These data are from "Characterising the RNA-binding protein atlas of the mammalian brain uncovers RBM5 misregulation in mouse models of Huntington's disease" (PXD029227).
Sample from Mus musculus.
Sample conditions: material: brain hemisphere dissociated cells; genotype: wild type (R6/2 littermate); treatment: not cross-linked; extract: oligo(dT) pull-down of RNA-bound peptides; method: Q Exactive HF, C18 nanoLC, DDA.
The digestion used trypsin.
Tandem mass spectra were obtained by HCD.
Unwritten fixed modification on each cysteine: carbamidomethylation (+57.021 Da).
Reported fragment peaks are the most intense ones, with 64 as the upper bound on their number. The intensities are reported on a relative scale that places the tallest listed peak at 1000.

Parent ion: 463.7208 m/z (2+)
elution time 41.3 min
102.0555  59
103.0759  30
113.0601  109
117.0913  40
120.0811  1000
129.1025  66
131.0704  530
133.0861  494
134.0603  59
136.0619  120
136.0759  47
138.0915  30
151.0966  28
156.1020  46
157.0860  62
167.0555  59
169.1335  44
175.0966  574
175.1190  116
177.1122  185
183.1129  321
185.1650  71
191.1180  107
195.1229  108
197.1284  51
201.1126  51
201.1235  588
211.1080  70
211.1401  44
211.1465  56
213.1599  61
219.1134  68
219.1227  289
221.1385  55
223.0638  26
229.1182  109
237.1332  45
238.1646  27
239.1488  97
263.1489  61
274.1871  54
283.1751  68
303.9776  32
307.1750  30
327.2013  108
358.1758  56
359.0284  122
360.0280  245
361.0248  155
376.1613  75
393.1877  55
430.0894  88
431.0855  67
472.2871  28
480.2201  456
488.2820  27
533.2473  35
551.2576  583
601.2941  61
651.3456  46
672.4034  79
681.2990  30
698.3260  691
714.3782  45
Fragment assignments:
* 175.1190 = y1 +R
* 393.1877 = y2 +W(diox)
* 480.2201 = y3 +S
* 551.2576 = y4 +A
* 698.3260 = y5 +F
* 229.1182 = b2 +EV
* 376.1613 = y2-17
* 533.2473 = y4-18
* 681.2990 = y5-17
* 211.1080 = b2-18
* 358.1758 = b3-18
* 102.0555 = a1
* 201.1235 = a2
* 191.1180 = FA-28 internal
* 219.1134 = FA internal
* 120.0811 = immonium F
Peptide call: EVFASW(diox)R
Conf.: strong, 90%
PTMs: dioxidation on W6
Monoisotopic mass: 925.4294 Da
Bonds covered: 5 of 6
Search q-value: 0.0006
Measured neutral mass: 925.427 Da